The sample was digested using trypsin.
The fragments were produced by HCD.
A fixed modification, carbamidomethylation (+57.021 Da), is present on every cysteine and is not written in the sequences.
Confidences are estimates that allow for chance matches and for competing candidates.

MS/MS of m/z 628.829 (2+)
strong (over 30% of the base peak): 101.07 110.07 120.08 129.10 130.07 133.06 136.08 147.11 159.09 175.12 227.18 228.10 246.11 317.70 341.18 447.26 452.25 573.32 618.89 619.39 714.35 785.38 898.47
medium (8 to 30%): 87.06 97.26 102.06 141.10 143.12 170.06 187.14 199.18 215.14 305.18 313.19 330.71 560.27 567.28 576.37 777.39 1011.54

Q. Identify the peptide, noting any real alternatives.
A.
#1 SGTLLAFDFGTK: 0.99

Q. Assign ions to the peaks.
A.
  120.08 imm. F
  129.10 y1-H2O+
  147.11 y1+
  228.10 b3-H2O+
  246.11 b3+
  305.18 y3+
  341.18 b4-H2O+
  452.25 y4+
  567.28 y5+
  714.35 y6+
  785.38 y7+
  898.47 y8+
  1011.54 y9+

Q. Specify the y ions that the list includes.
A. y1, y3, y4, y5, y6, y7, y8 and y9.

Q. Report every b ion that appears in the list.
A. b3.

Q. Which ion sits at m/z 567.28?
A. m/z 567.28 represents y5+, namely the last 5 residues (DFGTK), charge 1+.

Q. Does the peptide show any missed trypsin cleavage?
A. The peptide contains none.